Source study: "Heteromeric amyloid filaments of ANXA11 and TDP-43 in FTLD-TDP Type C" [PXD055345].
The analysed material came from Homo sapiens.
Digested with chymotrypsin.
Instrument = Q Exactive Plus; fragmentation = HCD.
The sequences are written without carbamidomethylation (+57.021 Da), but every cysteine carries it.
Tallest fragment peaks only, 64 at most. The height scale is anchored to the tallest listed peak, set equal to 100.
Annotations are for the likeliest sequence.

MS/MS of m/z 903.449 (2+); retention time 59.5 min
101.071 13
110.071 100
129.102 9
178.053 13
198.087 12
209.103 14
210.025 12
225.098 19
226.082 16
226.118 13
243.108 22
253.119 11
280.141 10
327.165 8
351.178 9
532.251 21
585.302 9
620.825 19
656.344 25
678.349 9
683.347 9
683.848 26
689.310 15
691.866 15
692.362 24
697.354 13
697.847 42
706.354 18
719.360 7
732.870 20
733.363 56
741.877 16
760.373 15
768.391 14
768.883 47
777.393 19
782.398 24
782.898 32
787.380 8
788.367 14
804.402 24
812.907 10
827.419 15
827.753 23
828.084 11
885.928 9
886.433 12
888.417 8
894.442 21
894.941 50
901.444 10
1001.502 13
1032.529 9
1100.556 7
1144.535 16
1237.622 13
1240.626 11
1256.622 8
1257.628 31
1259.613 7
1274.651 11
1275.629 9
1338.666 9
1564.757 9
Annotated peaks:
mz,ion
253.119,y2
532.251,y5
888.417,y8
1001.502,y9
1100.556,y10
1237.622,y11
1338.666,y12
782.398,y14^2
243.108,b2
1274.651,b11
706.354,b12^2
741.877,b13^2
777.393,b14^2
812.907,b15^2
225.098,b2-H2O
226.082,b2-NH3
689.310,b6-NH3
787.380,b7-H2O
788.367,b7-NH3
901.444,b8-NH3
1144.535,b10-NH3
1256.622,b11-H2O
1257.628,b11-NH3
697.354,b12-H2O^2
697.847,b12-NH3^2
732.870,b13-H2O^2
733.363,b13-NH3^2
768.391,b14-H2O^2
768.883,b14-NH3^2
804.402,b15-NH3^2
101.071,a1
894.442,prec-H2O^2
894.941,prec-NH3^2
209.103,internal-HA
226.118,internal-PQ
280.141,internal-HAA
327.165,internal-PQT
351.178,internal-HAAA
110.071,imm H
782.898,y14^2 M+1
Putative peptide: QNPQTHVIENLHAAAY
Estimated confidence: 99%
Other candidates: n/a
Mods: none
Formula: C79H120N24O25
Calculated monoisotopic mass: 1804.8856 Da
Explained intensity: 72%
Bonds covered: 11 of 15
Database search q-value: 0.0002
Source protein: Cytochrome b-c1 complex subunit 2, mitochondrial (UQCRC2, P22695)
Position in protein: 167-182
Stretches of unproven order: Q1-N2, P3-Q4, E9-L11